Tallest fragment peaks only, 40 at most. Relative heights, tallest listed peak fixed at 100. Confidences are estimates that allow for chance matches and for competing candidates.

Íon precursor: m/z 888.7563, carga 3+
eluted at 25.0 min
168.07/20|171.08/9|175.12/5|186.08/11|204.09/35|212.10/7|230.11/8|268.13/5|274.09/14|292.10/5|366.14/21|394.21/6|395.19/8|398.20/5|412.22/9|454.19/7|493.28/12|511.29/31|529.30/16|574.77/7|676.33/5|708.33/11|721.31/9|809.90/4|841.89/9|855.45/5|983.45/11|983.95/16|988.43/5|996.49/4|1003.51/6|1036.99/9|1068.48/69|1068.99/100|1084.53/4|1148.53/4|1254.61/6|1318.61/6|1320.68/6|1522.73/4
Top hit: QTISVP(+15.99)GP(+15.99)P(+15.99)GPP(+15.99)GPP(+15.99)GPP(+15.99)GTM(+15.99)GASSGVR 25% / QTISVP(+15.99)GP(+15.99)P(+15.99)GPP(+15.99)GPP(+15.99)GP(+15.99)P(+15.99)GTMGASSGVR 5% / another sequence or form 70%
Too few site-determining ions to place the modification firmly.
Measured neutral mass: 2663.247 Da
Annotation, taking the likeliest candidate: 1068.99 = y23^2 M+1 | 1068.48 = y23^2 | 511.29 = b5-H2O | 983.95 = y21^2 M+1 | 529.30 = b5 | 983.45 = y21^2 | 708.33 = y15^2 | 412.22 = b4-H2O | 841.89 = y18^2 | 230.11 = b2 | 574.77 = y12^2 | 454.19 = internal P(+15.99)GP(+15.99)P(+15.99)G | 212.10 = b2-H2O | 1254.61 = y14-CH4SO | 1318.61 = y14 | 268.13 = internal P(+15.99)GP | 175.12 = y1 | 676.33 = y15-CH4SO^2 | 809.90 = y18-CH4SO^2 | 1148.53 = y12 | 1084.53 = y12-CH4SO

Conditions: The digestion used trypsin. The spectra were recorded with HCD fragmentation.